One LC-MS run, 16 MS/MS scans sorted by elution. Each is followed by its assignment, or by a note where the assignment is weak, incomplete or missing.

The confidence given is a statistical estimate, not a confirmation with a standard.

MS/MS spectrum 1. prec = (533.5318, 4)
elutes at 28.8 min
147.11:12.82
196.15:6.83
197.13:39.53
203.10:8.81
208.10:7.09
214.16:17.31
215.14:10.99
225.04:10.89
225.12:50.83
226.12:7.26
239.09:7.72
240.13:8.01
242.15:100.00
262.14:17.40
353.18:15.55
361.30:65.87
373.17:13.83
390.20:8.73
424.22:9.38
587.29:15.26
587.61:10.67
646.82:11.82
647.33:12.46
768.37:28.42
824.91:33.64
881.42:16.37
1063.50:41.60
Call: LQLQLDQTKTDAEEKQN[+0.9840]K
Assignment confidence: very high
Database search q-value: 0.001
Explained peaks: y1 at 147.11; y2 at 262.14; y3 at 390.20; y5 at 647.33; y7^2 at 424.22; y9 at 1063.50; y11^2 at 646.82; y13^2 at 768.37; y14^2 at 824.91; b2 at 242.15; y3-NH3 at 373.17; y10-H2O^2 at 587.29; b2-NH3 at 225.12; a2 at 214.16

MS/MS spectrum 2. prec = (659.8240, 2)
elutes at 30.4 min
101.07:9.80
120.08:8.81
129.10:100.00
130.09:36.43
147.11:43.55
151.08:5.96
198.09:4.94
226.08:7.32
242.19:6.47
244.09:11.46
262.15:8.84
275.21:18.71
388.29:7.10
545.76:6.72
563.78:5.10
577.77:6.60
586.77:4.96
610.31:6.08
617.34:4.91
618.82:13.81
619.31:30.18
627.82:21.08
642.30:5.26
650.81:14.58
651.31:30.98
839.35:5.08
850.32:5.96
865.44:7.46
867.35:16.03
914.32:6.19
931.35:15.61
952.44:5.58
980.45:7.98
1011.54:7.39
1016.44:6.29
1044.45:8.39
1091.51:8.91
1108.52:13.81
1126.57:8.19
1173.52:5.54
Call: QDLM[+15.9949]EFEIKK with a sodium ion in place of a proton (+21.982 Da); the site is not settled
Assignment confidence: low
Explained peaks: y1 at 147.11; y2 at 275.21; y3 at 388.29; b2 at 244.09; b7 at 931.35; b9^2 at 586.77; y1-H2O at 129.10; y1-NH3 at 130.09; y9-CH4SO at 1126.57; b2-H2O at 226.08; b7-CH4SO at 867.35; b7-NH3 at 914.32; b9-H2O^2 at 577.77; a1 at 101.07; precursor-CH4SO^2 at 627.82; precursor-H2O^2 at 650.81; precursor-NH3^2 at 651.31; IK internal at 242.19; imm F at 120.08

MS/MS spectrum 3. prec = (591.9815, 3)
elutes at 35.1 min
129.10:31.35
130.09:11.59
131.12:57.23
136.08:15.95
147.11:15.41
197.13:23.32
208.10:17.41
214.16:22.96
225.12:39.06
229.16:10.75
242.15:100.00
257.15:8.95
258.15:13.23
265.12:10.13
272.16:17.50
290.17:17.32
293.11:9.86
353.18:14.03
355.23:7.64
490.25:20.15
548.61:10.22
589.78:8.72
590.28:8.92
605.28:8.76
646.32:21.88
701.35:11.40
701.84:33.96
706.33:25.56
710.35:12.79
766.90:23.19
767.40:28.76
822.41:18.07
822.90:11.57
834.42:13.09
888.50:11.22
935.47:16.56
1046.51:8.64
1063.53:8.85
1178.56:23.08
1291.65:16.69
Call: LQLQLDQTKTDAEE[+14.0157]K
Assignment confidence: high
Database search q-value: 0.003
Explained peaks: y1 at 147.11; y2 at 290.17; y4 at 490.25; y5 at 605.28; y6 at 706.33; y7 at 834.42; y8 at 935.47; y9 at 1063.53; y10 at 1178.56; y10^2 at 589.78; y11 at 1291.65; y11^2 at 646.32; y12^2 at 710.35; y13^2 at 766.90; b2 at 242.15; b3 at 355.23; y1-H2O at 129.10; y1-NH3 at 130.09; y2-H2O at 272.16; y9-NH3 at 1046.51; y12-H2O^2 at 701.35; y12-NH3^2 at 701.84; y14-NH3^2 at 822.41; b2-NH3 at 225.12; a2 at 214.16; y10^2 isotope at 590.28; y13^2 isotope at 767.40

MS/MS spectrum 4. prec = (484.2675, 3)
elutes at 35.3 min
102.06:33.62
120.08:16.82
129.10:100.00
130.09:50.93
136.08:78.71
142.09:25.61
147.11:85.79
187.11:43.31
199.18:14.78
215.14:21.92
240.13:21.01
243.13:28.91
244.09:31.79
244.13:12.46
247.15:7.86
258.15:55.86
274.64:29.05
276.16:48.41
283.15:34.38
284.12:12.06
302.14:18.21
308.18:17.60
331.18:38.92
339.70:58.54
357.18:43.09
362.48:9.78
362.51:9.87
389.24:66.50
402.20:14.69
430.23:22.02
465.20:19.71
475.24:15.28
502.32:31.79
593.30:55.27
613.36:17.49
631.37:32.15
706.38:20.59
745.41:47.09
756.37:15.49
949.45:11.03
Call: K[+58.0055]DKYINELLEK
Assignment confidence: moderate
Explained peaks: y1 at 147.11; y2 at 276.16; y3 at 389.24; y4 at 502.32; y5 at 631.37; y6 at 745.41; b2 at 302.14; b3 at 430.23; b4 at 593.30; b5 at 706.38; b7^2 at 475.24; y1-H2O at 129.10; y1-NH3 at 130.09; y2-H2O at 258.15; y5-H2O at 613.36; b2-H2O at 284.12; b6-NH3^2 at 402.20; EL-CO internal at 215.14; EL internal at 243.13; NE internal at 244.09; DK internal at 244.13; INE internal at 357.18; imm E at 102.06; imm Y at 136.08

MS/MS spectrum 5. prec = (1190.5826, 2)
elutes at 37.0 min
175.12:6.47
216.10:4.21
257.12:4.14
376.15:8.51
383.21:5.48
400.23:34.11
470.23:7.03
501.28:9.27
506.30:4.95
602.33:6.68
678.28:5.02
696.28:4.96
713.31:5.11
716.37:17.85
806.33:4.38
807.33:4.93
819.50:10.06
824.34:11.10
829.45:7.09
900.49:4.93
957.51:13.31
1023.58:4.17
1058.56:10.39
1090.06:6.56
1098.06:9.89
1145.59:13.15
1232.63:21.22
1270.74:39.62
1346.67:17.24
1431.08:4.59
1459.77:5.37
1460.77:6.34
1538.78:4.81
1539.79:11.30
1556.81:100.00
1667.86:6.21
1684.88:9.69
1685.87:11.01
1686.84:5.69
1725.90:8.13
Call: YSE[+14.0157]SSQQPLNSSTGAINTTPQR
Assignment confidence: high
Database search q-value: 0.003
Explained peaks: y1 at 175.12; y3 at 400.23; y4 at 501.28; y5 at 602.33; y6 at 716.37; y7 at 829.45; y8 at 900.49; y9 at 957.51; y10 at 1058.56; y11 at 1145.59; y12 at 1232.63; y13 at 1346.67; y15 at 1556.81; y16 at 1684.88; b6 at 696.28; b7 at 824.34; y3-NH3 at 383.21; y15-H2O at 1538.78; y15-NH3 at 1539.79; b3-H2O at 376.15; b6-H2O at 678.28; b7-H2O at 806.33; SQ internal at 216.10; QQ internal at 257.12

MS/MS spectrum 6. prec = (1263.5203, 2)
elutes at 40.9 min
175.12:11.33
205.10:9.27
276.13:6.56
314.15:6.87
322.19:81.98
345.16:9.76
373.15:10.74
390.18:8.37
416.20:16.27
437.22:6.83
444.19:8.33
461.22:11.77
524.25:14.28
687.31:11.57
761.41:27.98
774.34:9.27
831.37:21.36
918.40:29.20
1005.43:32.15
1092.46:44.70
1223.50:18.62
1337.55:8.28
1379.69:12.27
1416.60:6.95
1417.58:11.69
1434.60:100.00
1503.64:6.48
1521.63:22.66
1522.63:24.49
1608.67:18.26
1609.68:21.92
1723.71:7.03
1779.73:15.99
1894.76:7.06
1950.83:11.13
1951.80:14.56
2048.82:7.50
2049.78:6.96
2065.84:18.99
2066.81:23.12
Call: FGANANGN[+0.9840]GNSSPNMSSSGSYSDFR
Assignment confidence: high
Explained peaks: y1 at 175.12; y2 at 322.19; y3 at 437.22; y4 at 524.25; y5 at 687.31; y6 at 774.34; y7 at 831.37; y8 at 918.40; y9 at 1005.43; y10 at 1092.46; y11 at 1223.50; y12 at 1337.55; y13 at 1434.60; y15 at 1608.67; y17 at 1779.73; y18 at 1894.76; y20 at 2065.84; b2 at 205.10; b3 at 276.13; b4 at 390.18; b5 at 461.22; y13-H2O at 1416.60; y13-NH3 at 1417.58; b4-NH3 at 373.15; b5-NH3 at 444.19; GANA internal at 314.15; y15 isotope at 1609.68

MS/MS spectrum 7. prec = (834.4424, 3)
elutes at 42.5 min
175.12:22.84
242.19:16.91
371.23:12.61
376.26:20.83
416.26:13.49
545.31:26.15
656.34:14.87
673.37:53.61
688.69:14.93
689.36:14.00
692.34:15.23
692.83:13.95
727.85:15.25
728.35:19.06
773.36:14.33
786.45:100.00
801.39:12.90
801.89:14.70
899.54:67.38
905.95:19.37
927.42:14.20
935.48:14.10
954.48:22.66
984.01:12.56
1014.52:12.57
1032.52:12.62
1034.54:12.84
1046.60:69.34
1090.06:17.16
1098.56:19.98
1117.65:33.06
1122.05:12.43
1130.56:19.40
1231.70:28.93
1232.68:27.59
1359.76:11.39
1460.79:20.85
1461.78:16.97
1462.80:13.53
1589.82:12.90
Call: IKESM[+15.9949]VAHQTQNAFLLQEIQR picked at isotope +1
Assignment confidence: low
Close rivals: IKESM[+15.9949]VAHQ[+0.9840]TQNAFLLQEIQR (very low)
Explained peaks for the leading candidate: y1 at 175.12; y3 at 416.26; y4 at 545.31; y5 at 673.37; y6 at 786.45; y7 at 899.54; y8 at 1046.60; y9 at 1117.65; y10 at 1231.70; y11 at 1359.76; y12 at 1460.79; b2 at 242.19; b3 at 371.23; b12^2 at 692.34; b13^2 at 727.85; b14^2 at 801.39; y5-NH3 at 656.34; b13^2 isotope at 728.35; b14^2 isotope at 801.89

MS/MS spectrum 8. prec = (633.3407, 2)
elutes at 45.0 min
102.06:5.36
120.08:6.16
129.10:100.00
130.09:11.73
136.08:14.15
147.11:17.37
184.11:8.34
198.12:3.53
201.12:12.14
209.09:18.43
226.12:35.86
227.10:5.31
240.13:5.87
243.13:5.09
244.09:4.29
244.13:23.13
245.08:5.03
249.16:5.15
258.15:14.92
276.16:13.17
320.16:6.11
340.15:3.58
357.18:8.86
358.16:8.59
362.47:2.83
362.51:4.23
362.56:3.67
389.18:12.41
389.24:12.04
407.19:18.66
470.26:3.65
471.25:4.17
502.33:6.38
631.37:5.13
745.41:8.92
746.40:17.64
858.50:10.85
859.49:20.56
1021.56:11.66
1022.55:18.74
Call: DKYIN[+0.9840]ELLEK
Assignment confidence: high
Close rivals: DKYINELLEK picked at isotope +1 (very low)
The extra dalton could be deamidation or an isotope peak.
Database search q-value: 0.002
Explained peaks for the leading candidate: y1 at 147.11; y2 at 276.16; y3 at 389.24; y4 at 502.33; y5 at 631.37; y6 at 746.40; y7 at 859.49; y8 at 1022.55; b2 at 244.13; b3 at 407.19; y1-H2O at 129.10; y1-NH3 at 130.09; y2-H2O at 258.15; b2-H2O at 226.12; b2-NH3 at 227.10; b3-H2O at 389.18; EL internal at 243.13; N[+0.9840]E internal at 245.08; IN[+0.9840]E-H2O internal at 340.15; IN[+0.9840]E internal at 358.16; IN[+0.9840]EL internal at 471.25; imm E at 102.06; imm Y at 136.08

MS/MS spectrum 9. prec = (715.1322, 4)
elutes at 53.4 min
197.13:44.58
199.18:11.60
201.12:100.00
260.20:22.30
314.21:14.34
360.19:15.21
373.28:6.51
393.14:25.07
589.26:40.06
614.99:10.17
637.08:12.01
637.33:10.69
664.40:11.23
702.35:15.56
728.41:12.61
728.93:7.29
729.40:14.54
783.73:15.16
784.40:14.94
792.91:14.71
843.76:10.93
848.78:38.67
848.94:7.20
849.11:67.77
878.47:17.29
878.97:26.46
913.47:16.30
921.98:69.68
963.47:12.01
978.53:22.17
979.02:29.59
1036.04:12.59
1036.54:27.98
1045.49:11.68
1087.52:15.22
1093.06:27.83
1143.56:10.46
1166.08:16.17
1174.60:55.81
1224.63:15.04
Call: SLLPVYNDLSGNEESKRPENLEILK
Assignment confidence: low
Explained peaks: y2 at 260.20; y3 at 373.28; y12^2 at 728.41; y15^2 at 878.47; y16^2 at 921.98; y16^3 at 614.99; y17^2 at 978.53; y18^2 at 1036.04; y19^2 at 1093.06; y20^2 at 1174.60; y22^3 at 848.78; b2 at 201.12; b3 at 314.21; y16-NH3^2 at 913.47; y20-NH3^2 at 1166.08; PV internal at 197.13; PVY internal at 360.19; YND internal at 393.14; PVYND internal at 589.26; PVYNDL internal at 702.35; y22^3 isotope at 849.11; y15^2 isotope at 878.97; y18^2 isotope at 1036.54

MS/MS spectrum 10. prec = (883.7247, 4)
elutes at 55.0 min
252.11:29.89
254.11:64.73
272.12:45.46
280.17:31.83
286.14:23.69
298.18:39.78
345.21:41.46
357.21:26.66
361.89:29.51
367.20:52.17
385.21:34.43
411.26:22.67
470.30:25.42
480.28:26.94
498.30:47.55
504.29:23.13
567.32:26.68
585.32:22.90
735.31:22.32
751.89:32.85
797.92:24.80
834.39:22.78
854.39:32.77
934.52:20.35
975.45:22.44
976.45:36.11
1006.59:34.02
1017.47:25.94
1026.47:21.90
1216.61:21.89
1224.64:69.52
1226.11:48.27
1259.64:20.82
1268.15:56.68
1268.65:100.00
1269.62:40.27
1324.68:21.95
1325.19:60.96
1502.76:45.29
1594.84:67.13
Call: SPSILSPSLLSPTLQNYHPTFQDTRPHGIPTK picked at isotope +2
Assignment confidence: high
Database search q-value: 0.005
Explained peaks: y3 at 345.21; y9 at 1006.59; y14 at 1594.84; y14^2 at 797.92; y21^2 at 1224.64; y22^2 at 1268.15; y23^2 at 1324.68; b3 at 272.12; b4 at 385.21; b5 at 498.30; b6 at 585.32; y22-NH3^2 at 1259.64; b3-H2O at 254.11; b4-H2O at 367.20; b5-H2O at 480.28; b6-H2O at 567.32; a4 at 357.21; a5 at 470.30; PSI-H2O internal at 280.17; SPT internal at 286.14; PSI internal at 298.18; PSIL internal at 411.26; y22^2 isotope at 1268.65; y23^2 isotope at 1325.19

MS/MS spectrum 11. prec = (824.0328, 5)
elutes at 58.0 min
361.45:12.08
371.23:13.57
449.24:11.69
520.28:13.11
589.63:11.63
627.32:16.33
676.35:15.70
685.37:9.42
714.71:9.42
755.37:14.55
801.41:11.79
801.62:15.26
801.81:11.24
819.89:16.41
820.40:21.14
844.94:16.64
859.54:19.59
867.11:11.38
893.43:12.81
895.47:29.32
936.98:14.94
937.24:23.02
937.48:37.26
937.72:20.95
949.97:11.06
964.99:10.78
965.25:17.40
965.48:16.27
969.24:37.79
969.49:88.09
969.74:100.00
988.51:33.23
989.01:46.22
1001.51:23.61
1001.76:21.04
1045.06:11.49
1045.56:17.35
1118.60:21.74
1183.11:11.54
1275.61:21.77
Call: IKELESSRPVETFPHEFLWTEEVNSRDLLIASQSK picked at isotope +1
Assignment confidence: high
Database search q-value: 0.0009
Explained peaks: y4 at 449.24; y5 at 520.28; y8 at 859.54; y15^2 at 844.94; y16^2 at 895.47; y17^2 at 988.51; y18^2 at 1045.06; y19^2 at 1118.60; y20^2 at 1183.11; y22^3 at 867.11; b3 at 371.23; b12^2 at 685.37; b16^3 at 627.32; b17^3 at 676.35; y17^2 isotope at 989.01; y18^2 isotope at 1045.56

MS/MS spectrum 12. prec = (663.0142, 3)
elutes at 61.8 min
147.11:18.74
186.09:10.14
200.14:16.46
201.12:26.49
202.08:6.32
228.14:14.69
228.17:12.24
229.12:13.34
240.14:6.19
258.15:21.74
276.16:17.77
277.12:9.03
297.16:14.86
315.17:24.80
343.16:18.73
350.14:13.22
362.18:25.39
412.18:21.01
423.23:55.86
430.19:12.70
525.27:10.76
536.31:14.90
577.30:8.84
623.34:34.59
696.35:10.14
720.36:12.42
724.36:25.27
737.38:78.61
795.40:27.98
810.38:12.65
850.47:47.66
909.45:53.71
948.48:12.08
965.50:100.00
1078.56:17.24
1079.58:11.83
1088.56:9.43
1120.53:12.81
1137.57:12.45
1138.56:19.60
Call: no reliable match

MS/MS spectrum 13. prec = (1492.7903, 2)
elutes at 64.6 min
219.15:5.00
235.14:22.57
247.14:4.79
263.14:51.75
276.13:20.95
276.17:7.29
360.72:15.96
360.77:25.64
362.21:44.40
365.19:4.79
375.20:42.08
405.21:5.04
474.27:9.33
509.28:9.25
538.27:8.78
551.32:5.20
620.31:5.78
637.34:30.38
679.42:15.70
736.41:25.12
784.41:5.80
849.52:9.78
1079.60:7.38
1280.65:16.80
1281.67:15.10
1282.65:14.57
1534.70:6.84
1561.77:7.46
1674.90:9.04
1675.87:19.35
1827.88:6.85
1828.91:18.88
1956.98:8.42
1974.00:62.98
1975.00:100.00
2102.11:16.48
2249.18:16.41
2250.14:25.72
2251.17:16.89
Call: VYVFQVFKPSDLTYW[+31.9898]TEGLKEFKK
Assignment confidence: high
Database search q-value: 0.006
Explained peaks: y4 at 551.32; y5 at 679.42; y7 at 849.52; y9 at 1079.60; y12 at 1561.77; y13 at 1674.90; y16 at 1974.00; y17 at 2102.11; y18 at 2249.18; b2 at 263.14; b3 at 362.21; b4 at 509.28; b5 at 637.34; b6 at 736.41; y10-NH3 at 1280.65; y16-NH3 at 1956.98; b5-NH3 at 620.31; a2 at 235.14; VF-CO internal at 219.15; VF internal at 247.14; FQ internal at 276.13; FK internal at 276.17; VFQ internal at 375.20; KEF internal at 405.21; VFQV internal at 474.27; YVFQ internal at 538.27; y16 isotope at 1975.00

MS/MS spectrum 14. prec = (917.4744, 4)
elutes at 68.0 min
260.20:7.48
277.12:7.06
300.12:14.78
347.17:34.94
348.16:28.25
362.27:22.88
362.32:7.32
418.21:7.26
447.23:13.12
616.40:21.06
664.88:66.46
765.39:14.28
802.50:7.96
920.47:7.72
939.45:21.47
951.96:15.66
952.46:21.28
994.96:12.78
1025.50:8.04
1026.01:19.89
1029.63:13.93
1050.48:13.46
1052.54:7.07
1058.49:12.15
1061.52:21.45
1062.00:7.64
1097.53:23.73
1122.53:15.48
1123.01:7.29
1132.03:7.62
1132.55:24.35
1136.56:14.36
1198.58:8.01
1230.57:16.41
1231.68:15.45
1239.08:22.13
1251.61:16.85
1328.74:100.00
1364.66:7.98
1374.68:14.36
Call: AQFAEVQEQLNQVHSLVDSNTPSDLNK[+58.0055]AATILK
Assignment confidence: low
Explained peaks: y2 at 260.20; y6 at 616.40; y7 at 802.50; y9 at 1029.63; y11 at 1231.68; y12 at 1328.74; y12^2 at 664.88; b3 at 347.17; b4 at 418.21; b31^3 at 1136.56; PSD internal at 300.12; FAE internal at 348.16; FAEV internal at 447.23

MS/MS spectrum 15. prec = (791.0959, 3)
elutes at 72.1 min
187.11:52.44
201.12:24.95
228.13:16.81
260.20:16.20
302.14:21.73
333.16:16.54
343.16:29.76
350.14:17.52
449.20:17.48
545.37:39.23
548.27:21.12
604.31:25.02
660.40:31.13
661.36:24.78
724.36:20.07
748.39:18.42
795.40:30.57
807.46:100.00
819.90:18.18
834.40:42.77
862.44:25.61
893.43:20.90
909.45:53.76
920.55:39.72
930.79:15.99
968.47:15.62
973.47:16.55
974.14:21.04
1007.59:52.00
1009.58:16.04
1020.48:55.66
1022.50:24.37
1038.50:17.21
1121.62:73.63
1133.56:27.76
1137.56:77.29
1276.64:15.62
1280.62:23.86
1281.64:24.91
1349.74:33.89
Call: VKEGYFANIDINSLFDK[+58.0055]VIK
Assignment confidence: moderate
Explained peaks: y2 at 260.20; y4 at 545.37; y5 at 660.40; y6 at 807.46; y7 at 920.55; y8 at 1007.59; y9 at 1121.62; y11 at 1349.74; b6 at 724.36; b7 at 795.40; b8 at 909.45; b10 at 1137.56; SL internal at 201.12; NI internal at 228.13; DK[+58.0055] internal at 302.14; FAN internal at 333.16; NID internal at 343.16; EGY internal at 350.14; FDK[+58.0055] internal at 449.20; FDK[+58.0055]V internal at 548.27

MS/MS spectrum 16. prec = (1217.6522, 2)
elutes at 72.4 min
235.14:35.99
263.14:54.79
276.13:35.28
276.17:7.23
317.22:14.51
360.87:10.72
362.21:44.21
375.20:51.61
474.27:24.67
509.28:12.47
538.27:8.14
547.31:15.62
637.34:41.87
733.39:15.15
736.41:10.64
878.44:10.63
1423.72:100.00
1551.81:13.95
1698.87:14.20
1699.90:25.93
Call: no reliable match

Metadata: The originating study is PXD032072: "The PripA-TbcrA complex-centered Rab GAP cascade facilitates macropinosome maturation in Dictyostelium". Organism: Dictyostelium discoideum. The study identifies the PripA-TbcrA complex acting as a Rab GAP cascade during macropinosome maturation in Dictyostelium. Proteins bound to PripA-GFP were pulled down with anti-GFP beads, separated by SDS-PAGE, and each lane was cut into three slices for LC-MS/MS. Proteins were subjected to digestion with trypsin. MS instrument: Q Exactive | fragmentation: HCD.